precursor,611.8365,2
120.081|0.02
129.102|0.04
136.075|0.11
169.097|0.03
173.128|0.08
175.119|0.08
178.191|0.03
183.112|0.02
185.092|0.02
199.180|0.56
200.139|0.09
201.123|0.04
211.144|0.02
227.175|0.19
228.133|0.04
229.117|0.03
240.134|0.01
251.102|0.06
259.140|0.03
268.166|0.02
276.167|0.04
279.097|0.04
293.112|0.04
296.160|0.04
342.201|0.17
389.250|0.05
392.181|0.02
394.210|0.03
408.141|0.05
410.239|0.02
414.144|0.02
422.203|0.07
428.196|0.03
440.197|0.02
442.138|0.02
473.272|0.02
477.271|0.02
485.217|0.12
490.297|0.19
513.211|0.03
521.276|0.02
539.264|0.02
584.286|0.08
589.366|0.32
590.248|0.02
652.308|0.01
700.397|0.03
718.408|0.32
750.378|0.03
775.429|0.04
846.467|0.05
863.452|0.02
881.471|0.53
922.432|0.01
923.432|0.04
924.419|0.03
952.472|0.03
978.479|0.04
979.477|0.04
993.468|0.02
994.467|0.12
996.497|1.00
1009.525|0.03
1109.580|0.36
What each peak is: 136.08 [imm(Y)]; 173.13 [internal-VT-28]; 175.12 [y1]; 183.11 [internal-VT-18]; 199.18 [a2]; 201.12 [internal-VT]; 227.18 [b2]; 229.12 [internal-LD]; 251.10 [internal-DY-28]; 259.14 [y2-17]; 276.17 [y2]; 279.10 [internal-DY]; 293.11 [internal-YE]; 342.20 [b3]; 389.25 [y3]; 392.18 [internal-LDY]; 408.14 [internal-DYE]; 473.27 [y4-17]; 490.30 [y4]; 589.37 [y5]; 700.40 [y6-18]; 718.41 [y6]; 863.45 [y7-18]; 881.47 [y7]; 978.48 [y8-18]; 979.48 [y8-17]; 996.50 [y8]; 1109.58 [y9]
Proposed peptide: ILDYEVTLTR [99%]
Modified residues: none
Precursor mass error: -1.7 ppm
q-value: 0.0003

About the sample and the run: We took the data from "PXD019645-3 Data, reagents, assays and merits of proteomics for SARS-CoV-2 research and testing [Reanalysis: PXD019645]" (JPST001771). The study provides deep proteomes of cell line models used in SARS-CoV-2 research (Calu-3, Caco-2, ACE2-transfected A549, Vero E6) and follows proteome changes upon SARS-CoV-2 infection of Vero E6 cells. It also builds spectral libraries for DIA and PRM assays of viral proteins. Sample details: material: cells. Proteins were proteolysed with trypsin. Tandem mass spectra were obtained on Orbitrap Fusion Lumos.